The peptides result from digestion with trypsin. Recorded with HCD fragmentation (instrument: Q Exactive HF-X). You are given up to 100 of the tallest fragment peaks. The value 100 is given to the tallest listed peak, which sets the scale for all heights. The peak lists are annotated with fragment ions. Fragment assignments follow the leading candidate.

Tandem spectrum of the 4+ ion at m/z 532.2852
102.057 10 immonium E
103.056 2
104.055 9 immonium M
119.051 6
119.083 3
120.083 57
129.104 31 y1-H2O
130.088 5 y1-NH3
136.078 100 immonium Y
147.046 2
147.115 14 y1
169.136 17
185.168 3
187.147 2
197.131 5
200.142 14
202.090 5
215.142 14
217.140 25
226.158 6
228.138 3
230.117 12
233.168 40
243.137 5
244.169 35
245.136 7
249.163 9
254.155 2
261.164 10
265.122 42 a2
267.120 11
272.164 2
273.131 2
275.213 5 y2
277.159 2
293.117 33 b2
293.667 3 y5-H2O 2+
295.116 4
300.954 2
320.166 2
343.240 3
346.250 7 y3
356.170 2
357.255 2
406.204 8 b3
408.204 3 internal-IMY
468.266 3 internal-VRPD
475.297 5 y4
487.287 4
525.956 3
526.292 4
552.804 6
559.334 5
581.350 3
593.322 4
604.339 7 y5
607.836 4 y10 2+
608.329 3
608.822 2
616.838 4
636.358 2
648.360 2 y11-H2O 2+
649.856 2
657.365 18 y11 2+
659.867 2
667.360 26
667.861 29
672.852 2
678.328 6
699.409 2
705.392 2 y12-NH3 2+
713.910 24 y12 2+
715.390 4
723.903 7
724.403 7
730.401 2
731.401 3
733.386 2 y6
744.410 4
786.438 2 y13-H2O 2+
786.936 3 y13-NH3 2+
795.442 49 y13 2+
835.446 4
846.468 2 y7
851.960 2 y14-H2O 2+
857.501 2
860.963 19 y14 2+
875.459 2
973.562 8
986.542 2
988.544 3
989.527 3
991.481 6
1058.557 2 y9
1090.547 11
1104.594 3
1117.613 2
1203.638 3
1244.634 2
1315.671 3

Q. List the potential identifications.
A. YEIMYIVRPDIEEEAKK, probability 0.99

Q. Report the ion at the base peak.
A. The ion immonium Y accounts for m/z 136.078: the immonium ion of tyrosine.

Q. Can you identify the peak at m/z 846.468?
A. That peak, m/z 846.468, is y7: the last 7 residues (IEEEAKK), charge 1+.